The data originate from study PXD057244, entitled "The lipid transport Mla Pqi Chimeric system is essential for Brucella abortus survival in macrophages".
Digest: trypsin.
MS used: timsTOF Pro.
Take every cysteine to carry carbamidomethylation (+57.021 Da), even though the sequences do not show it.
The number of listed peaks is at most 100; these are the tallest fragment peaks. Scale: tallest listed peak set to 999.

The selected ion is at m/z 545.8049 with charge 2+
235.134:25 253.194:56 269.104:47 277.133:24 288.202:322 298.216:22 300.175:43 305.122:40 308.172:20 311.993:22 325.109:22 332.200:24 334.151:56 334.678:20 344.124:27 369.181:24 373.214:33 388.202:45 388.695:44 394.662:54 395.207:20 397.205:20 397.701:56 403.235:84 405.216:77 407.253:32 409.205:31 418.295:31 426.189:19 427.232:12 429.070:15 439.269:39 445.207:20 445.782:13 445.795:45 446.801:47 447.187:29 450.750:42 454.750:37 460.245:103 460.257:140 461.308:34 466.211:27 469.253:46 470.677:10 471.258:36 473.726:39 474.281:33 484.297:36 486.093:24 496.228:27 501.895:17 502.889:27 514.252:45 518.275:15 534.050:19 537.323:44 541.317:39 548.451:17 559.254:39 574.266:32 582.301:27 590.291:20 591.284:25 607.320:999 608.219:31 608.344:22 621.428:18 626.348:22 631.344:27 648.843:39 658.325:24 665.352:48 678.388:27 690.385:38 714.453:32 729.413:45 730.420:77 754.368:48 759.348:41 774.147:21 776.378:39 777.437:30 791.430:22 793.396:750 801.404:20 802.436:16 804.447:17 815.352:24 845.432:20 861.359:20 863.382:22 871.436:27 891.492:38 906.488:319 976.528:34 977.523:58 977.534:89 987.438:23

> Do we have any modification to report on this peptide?
No modifications to list.

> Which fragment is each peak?
288.202: y(2)
403.235: y(3)
460.257: y(4)
607.320: y(5)
793.396: y(6)
397.205: y(6)^2
906.488: y(7)
977.523: y(8)
298.216: b(3)
484.297: b(4)
590.291: y(5)-NH3
776.378: y(6)-NH3
388.202: y(6)-H2O^2
388.695: y(6)-NH3^2
300.175: IW internal
518.275: AIWF internal

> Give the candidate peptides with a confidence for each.
LAIWFGDIR (very high)

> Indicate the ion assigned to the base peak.
m/z 607.320 is y(5): the last 5 residues (FGDIR), charge 1+.

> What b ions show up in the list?
b3 and b4.

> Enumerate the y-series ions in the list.
y2, y3, y4, y5, y6, y7 and y8.

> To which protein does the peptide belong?
Arginine biosynthesis bifunctional protein ArgJ (argJ, Q57AV8), residues 347 to 355.